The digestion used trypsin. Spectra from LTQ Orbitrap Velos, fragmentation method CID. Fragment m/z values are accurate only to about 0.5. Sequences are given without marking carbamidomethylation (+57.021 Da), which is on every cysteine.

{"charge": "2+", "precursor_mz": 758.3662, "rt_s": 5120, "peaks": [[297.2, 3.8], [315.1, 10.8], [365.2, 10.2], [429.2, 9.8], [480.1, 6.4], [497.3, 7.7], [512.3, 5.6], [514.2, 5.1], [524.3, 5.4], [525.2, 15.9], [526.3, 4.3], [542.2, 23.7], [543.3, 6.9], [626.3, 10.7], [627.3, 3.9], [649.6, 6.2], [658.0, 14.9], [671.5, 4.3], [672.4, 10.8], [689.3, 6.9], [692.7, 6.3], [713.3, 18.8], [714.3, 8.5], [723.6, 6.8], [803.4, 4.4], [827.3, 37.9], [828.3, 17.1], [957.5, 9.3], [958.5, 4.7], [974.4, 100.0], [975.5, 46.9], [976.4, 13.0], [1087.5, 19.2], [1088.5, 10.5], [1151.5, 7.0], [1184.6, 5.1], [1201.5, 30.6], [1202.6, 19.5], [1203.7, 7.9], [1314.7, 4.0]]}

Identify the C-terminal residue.
Lysine (K).

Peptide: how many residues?
The peptide has 13 residues.

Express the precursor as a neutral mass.
It comes to 1514.718 Da, via (m/z − 1.00728) × 2.

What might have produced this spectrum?
* NSLNIFNSNFSMK (prob. 0.99)

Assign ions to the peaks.
b3-H2O 297.2, b3 315.1, y3 365.2, b4 429.2, y4 512.3, a5 514.2, b5-H2O 524.3, b5-NH3 525.2, b5-NH3 isotope 526.3, b5 542.2, b5 isotope 543.3, y5 626.3, y5 isotope 627.3, y11²⁺ 658.0, b6-NH3 672.4, b6 689.3, y6 713.3, y6 isotope 714.3, b7 803.4, y7 827.3, y7 isotope 828.3, y8 974.4, y8 isotope 975.5, y9 1087.5, y9 isotope 1088.5, b10 1151.5, y10-NH3 1184.6, y10 1201.5, y10 isotope 1202.6, y11 1314.7

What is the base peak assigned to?
At m/z 974.4: y8, corresponding to the last 8 residues (FNSNFSMK), charge 1+.

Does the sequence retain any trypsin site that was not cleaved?
No, none.